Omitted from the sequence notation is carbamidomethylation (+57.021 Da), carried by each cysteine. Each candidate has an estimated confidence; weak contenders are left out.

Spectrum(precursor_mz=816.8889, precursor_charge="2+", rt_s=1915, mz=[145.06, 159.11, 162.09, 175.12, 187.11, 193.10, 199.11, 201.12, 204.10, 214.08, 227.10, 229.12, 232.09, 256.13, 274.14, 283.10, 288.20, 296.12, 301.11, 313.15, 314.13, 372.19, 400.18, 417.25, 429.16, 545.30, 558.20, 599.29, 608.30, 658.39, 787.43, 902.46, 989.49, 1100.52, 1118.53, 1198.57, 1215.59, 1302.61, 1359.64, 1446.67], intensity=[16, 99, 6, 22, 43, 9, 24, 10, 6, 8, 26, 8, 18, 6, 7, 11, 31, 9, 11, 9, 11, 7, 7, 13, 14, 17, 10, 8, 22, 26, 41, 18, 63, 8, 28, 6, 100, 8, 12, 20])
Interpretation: SVSGSPESDELQELR
Certainty: almost certain, 99%
Mods: none
Residues whose order the peaks leave open: S1-V2
Marked peaks: internal-SG = 145.06; a2 = 159.11; y1 = 175.12; b2 = 187.11; internal-PE-CO = 199.11; internal-SGS-H2O = 214.08; internal-PE = 227.10; internal-SGS = 232.09; b3-H2O = 256.13; b3 = 274.14; y2 = 288.20; internal-SPE-H2O = 296.12; b4-H2O = 313.15; internal-SPE = 314.13; b5-H2O = 400.18; y3 = 417.25; internal-PESD = 429.16; y4 = 545.30; internal-PESDE = 558.20; y10-H2O 2+ = 599.29; y10 2+ = 608.30; y5 = 658.39; y6 = 787.43; y7 = 902.46; y8 = 989.49; y9-H2O = 1100.52; y9 = 1118.53; y10 = 1215.59; y11 = 1302.61; y12 = 1359.64; y13 = 1446.67

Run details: Conditions of this sample: run type: standard. Fragmentation by HCD. Material: synthetic peptides.